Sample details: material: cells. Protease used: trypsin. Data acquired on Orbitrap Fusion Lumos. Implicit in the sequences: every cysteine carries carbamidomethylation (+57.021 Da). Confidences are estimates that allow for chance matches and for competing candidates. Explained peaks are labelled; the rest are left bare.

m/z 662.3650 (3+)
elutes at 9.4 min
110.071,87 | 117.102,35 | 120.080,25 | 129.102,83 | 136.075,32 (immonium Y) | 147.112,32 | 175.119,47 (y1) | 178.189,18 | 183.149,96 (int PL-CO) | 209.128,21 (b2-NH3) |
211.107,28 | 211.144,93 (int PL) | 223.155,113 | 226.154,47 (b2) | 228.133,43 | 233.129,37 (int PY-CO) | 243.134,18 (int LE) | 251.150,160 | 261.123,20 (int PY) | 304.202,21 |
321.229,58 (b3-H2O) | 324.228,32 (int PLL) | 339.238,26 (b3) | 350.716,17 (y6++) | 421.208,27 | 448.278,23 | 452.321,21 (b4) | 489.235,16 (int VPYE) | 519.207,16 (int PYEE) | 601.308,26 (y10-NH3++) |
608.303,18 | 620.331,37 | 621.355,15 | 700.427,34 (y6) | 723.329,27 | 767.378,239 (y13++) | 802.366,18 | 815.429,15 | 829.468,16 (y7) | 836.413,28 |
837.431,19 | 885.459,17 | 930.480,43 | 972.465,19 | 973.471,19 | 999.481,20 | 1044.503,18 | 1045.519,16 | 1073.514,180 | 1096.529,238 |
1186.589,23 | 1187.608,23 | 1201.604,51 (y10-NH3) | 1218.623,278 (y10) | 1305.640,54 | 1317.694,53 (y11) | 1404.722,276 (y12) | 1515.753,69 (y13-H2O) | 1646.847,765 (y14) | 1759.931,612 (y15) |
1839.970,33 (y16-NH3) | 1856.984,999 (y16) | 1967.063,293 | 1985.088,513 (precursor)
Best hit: KPLLESVPYEEALANRR, probability 99%
Chemical formula: C88H145N25O27
Calculated mass: 1984.0742 Da
Explained intensity: 71%
Backbone bonds with an ion: 10 of 16
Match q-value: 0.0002
Neutral mass: 1984.073 Da
Order not shown by the fragments: P8-E10, A12-R16